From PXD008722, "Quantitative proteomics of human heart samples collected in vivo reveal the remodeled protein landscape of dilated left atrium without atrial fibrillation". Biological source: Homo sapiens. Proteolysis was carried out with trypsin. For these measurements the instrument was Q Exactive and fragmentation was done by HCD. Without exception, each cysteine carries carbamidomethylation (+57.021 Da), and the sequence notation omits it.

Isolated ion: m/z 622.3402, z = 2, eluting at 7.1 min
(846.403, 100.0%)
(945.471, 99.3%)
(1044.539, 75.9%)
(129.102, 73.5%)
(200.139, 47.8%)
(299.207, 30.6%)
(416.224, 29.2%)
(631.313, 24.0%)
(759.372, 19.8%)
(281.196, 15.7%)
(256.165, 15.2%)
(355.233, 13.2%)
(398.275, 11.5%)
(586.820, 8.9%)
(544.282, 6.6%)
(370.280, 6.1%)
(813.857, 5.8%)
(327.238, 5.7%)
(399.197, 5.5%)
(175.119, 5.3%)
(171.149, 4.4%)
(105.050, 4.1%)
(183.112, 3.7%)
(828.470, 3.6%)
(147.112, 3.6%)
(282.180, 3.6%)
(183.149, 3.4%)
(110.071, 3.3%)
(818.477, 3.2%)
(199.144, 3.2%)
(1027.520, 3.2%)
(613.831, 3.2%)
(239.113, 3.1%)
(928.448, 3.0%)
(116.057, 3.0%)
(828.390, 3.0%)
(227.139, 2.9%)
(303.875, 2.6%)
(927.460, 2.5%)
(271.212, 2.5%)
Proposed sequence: AKVVSQSQPGSR (almost certain, 99%)
Modifications: none | Elemental formula: C51H90N18O18 | Precursor error: -1.8 ppm | Matched intensity: 79% | Cleavages seen: 9 of 11 | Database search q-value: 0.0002 | Source protein: Isoform 4 of CLIP-associating protein 1 (CLASP1, Q7Z460-4) | Precursor neutral mass: 1242.666 Da | Residues the ladder does not order: P9-S11
What each peak is: 175.119: y1 +R; 416.224: y4 +PGS; 544.282: y5 +Q; 631.313: y6 +S; 759.372: y7 +Q; 846.403: y8 +S; 945.471: y9 +V; 1044.539: y10 +V; 586.820: y11++ +K; 200.139: b2 +AK; 299.207: b3 +V; 398.275: b4 +V; 399.197: y4-NH3; 828.390: y8-H2O; 927.460: y9-H2O; 928.448: y9-NH3; 1027.520: y10-NH3; 183.112: b2-NH3; 281.196: b3-H2O; 282.180: b3-NH3; 271.212: a3; 370.280: a4; 613.831: parent-NH3++; 171.149: int(VV-CO); 199.144: int(VV); 327.238: int(KVV)